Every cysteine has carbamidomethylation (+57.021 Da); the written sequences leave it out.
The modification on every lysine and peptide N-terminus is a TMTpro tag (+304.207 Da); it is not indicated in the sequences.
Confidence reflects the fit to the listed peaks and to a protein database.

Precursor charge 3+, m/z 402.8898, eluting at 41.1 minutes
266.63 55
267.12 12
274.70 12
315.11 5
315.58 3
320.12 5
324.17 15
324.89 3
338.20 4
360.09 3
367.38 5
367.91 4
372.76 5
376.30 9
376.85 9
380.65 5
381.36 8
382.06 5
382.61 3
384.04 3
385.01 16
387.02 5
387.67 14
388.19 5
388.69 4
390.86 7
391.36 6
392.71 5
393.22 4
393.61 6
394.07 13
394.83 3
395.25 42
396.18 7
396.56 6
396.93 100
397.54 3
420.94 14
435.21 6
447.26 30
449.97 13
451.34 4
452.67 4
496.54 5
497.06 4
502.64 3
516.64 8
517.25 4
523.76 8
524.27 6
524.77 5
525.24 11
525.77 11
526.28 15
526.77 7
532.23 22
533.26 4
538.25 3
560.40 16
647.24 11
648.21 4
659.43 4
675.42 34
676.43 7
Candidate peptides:
- AALDHGYR 99%
Modified residues: only the fixed ones
Chemical formula: C47[13C]7H84N14[15N]2O15
Precursor error: -0.2 ppm
Bond coverage: 5 of 7
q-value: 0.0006
Taxon: Streptomyces formicae
Order not shown by the fragments: G6-R8
Assigned peaks:
ion	m/z
y4++	266.63
y5++	324.17
b1	376.30
y3	395.25
y3 13C	396.18
parent-H2O+++	396.93
b2	447.26
y4	532.23
y4 13C	533.26
b3	560.40
y5	647.24
y5 13C	648.21
b4	675.42
b4 13C	676.43

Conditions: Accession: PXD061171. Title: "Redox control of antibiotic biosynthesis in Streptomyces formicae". The sample is from Streptomyces formicae. Recorded for this sample: material: whole-cell biomass; medium: SFM agar; time: 5 days growth. Enzymatic digestion was performed using trypsin. Peptides were fragmented with CID and the spectra were recorded on Orbitrap Eclipse. Fragment tolerance: 0.5 m/z.